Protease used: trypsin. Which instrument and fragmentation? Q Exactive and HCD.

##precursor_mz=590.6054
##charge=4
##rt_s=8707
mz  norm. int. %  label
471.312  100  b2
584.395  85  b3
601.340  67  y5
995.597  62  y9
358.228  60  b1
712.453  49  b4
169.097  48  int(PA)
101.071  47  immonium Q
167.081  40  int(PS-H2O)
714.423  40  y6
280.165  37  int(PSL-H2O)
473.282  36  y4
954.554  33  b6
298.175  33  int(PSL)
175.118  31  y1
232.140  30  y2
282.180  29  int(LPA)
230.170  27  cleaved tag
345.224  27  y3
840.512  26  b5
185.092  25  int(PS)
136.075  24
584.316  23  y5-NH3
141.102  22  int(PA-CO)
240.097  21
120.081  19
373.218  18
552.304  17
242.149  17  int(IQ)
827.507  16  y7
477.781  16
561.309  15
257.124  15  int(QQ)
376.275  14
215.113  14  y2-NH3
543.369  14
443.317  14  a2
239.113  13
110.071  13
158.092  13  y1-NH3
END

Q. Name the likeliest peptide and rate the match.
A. (+229.16)-QIIQQNPSLLPALLQQIGR (confidence 99%)

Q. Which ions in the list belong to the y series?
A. y1, y2, y3, y4, y5, y6, y7 and y9.

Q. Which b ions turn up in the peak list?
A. b1, b2, b3, b4, b5 and b6.

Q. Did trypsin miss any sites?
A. No, none.

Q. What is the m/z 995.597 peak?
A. The identity of the m/z 995.597 peak is y9: the last 9 residues (PALLQQIGR), charge 1+.